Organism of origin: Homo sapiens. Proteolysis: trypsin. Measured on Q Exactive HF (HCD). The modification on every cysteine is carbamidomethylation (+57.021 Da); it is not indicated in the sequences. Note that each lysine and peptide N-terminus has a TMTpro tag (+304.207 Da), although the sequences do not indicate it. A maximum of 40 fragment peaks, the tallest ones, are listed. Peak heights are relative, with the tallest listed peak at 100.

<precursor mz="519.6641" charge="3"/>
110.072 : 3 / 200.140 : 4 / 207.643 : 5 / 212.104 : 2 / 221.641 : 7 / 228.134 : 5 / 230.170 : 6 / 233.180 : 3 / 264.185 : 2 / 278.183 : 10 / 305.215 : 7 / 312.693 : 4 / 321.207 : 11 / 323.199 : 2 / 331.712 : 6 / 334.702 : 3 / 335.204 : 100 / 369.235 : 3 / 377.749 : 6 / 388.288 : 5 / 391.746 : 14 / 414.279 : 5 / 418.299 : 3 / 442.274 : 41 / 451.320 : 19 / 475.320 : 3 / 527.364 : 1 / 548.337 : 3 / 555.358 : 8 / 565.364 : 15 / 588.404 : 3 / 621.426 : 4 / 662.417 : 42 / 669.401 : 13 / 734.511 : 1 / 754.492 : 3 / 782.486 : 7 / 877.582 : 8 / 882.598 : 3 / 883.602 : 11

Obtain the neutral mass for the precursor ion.
1555.970 Da; that is (m/z − 1.00728) times 3.

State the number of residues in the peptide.
Its length is 8 residues.

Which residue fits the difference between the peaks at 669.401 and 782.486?
The gap comes to 113.085. The residue that fits is leucine or isoleucine (L/I), residue mass 113.084.

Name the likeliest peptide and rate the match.
#1 HINLIPNK [99%]

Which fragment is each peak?
451.320 [y1], 565.364 [y2], 662.417 [y3], 331.712 [y3 2+], 442.274 [b1], 221.641 [b1 2+], 555.358 [b2], 278.183 [b2 2+], 669.401 [b3], 335.204 [b3 2+], 782.486 [b4], 391.746 [b4 2+], 548.337 [y2-NH3], 323.199 [y3-NH3 2+], 414.279 [a1], 527.364 [a2], 754.492 [a4], 200.140 [IN-CO internal], 212.104 [PN internal], 228.134 [IN internal], 110.072 [immonium H], 305.215 [whole tag]

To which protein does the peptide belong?
Heat shock protein HSP 90-alpha A2 (HSP90AA2P, Q14568), residues 77 to 84; it is shared, with other genes numbering 1.